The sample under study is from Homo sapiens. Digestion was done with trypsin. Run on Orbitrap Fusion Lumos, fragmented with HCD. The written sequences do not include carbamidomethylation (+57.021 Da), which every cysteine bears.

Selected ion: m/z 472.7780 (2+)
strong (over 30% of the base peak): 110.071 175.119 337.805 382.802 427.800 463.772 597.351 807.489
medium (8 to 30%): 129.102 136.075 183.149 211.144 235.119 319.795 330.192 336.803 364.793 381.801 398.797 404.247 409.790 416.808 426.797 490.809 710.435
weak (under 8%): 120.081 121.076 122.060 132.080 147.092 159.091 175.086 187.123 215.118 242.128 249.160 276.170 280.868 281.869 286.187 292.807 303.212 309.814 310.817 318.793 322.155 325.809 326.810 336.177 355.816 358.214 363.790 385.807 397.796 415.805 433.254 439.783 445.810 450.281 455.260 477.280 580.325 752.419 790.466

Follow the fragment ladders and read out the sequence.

Precursor: m/z 472.7780; charge: 2+; neutral mass: 943.541 Da.

We read the y series from the C-terminus, starting from water plus a proton (19.018):
y1 175.119: +156.101 = R
y2 303.212: +128.093 = K
y3 450.281: +147.069 = F
y4 597.351: +147.070 = F
y5 710.435: +113.084 = L/I
y6 807.489: +97.054 = P
Delta (MH+ - last y): 137.06 = H

The peptide HPIFFKR is the match, with a theoretical mass of 943.539 Da. Telling L from I takes more than these masses.

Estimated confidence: 99%
What each peak is:
110.07 Imm-H
120.08 Imm-F
175.12 y1
183.15 PI-CO internal
211.14 PI internal
235.12 b2
276.17 FK internal
286.19 y2-NH3
303.21 y2
330.19 b3-H2O
358.21 PIF internal
404.25 y6^2+
433.25 y3-NH3
450.28 y3
463.77 p-H2O^2+
580.33 y4-NH3
597.35 y4
710.44 y5
752.42 b6-H2O
790.47 y6-NH3
807.49 y6